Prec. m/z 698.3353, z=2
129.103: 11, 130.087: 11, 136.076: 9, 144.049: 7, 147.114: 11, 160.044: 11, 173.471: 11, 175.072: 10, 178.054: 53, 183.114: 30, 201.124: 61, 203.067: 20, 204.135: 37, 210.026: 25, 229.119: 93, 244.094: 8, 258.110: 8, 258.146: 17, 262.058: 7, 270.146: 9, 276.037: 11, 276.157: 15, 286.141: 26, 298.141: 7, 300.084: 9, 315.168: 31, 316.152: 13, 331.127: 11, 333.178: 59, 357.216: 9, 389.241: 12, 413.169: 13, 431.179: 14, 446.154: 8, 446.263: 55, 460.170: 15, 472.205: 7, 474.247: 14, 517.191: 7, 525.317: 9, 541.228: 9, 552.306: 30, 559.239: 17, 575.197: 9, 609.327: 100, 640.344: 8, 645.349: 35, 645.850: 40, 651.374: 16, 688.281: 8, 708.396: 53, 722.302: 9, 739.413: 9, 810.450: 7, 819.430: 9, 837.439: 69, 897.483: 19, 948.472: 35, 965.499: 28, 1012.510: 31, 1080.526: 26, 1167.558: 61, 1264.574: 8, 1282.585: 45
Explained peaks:
  129.103 y1-H2O
  130.087 y1-NH3
  136.076 immonium Y
  147.114 y1
  175.072 DS-CO internal
  201.124 a2
  203.067 DS internal
  229.119 b2
  244.094 DQ internal
  258.110 QE internal
  298.141 b3-H2O
  315.168 y2-H2O
  316.152 b3
  331.127 SDQ internal
  333.178 y2
  413.169 b4-H2O
  431.179 b4
  446.154 DSDQ internal
  446.263 y3
  460.170 SDQE internal
  472.205 DQEV internal
  474.247 y7-H2O 2+
  541.228 b5-H2O
  559.239 b5
  609.327 y4
  688.281 b6
  708.396 y5
  819.430 y6-H2O
  837.439 y6
  948.472 y7-NH3
  965.499 y7
  1080.526 y8
  1167.558 y9
  1264.574 y10-H2O
  1282.585 y10
Hits:
  LDSDQEVYIE(+57.02)K (prob. 65%)
  LDSDQE(+57.02)VYIEK (prob. 5%)
Same sequence; the site is what is uncertain.
Observed mass: 1394.656 Da

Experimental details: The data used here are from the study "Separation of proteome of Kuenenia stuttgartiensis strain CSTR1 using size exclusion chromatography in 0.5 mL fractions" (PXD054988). Sample source (organism): Candidatus Kuenenia stuttgartensis. Experimental condition: run type: fraction series; strain: CSTR1; material: cell extract; extract: size exclusion fraction F18 (0.5 mL); fraction: F18. Protease used: trypsin. Which instrument and fragmentation? Orbitrap Fusion and HCD.